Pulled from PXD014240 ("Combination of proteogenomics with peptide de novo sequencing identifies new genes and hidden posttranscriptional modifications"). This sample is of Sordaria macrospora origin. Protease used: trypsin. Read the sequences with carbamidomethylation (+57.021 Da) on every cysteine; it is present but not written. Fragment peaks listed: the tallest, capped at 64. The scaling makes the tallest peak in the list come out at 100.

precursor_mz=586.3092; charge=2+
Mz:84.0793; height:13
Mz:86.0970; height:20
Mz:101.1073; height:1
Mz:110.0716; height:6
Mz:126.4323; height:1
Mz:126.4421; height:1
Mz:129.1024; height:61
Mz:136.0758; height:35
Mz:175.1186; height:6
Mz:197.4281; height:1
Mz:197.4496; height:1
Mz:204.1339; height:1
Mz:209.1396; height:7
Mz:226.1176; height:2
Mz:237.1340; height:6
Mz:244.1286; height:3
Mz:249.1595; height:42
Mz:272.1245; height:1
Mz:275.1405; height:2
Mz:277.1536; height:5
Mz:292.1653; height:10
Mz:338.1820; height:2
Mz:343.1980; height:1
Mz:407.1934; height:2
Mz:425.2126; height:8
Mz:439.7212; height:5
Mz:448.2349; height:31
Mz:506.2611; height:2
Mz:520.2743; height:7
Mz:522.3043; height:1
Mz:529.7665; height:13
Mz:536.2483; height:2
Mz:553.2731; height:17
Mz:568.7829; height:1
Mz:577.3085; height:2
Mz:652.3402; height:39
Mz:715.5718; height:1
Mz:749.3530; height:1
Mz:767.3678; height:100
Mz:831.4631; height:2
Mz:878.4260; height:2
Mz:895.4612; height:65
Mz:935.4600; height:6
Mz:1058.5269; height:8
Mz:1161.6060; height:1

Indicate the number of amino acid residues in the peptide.
A total of 9 residues.

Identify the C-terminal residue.
Arginine [R].

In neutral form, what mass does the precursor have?
Taking the proton mass 1.00728 off the m/z and then multiplying by 2 gives 1170.604 Da.

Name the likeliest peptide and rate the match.
LYKDVQSYR
Chance of being right: 0.99

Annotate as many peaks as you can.
m/z 84.0793: imm K-NH3
m/z 86.0970: imm L/I
m/z 101.1073: imm K
m/z 136.0758: imm Y
m/z 175.1186: y1
m/z 244.1286: internal KD
m/z 249.1595: a2
m/z 277.1536: b2
m/z 292.1653: internal YK
m/z 338.1820: y2
m/z 343.1980: internal KDV
m/z 407.1934: internal YKD
m/z 425.2126: y3
m/z 439.7212: y7-NH3++
m/z 448.2349: y7++
m/z 506.2611: internal YKDV
m/z 520.2743: b4
m/z 529.7665: y8++
m/z 536.2483: y4-NH3
m/z 553.2731: y4
m/z 577.3085: precursor-H2O++
m/z 652.3402: y5
m/z 749.3530: y6-H2O
m/z 767.3678: y6
m/z 895.4612: y7
m/z 1058.5269: y8

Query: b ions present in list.
b2 and b4.

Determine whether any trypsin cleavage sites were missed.
1 in total, after K3.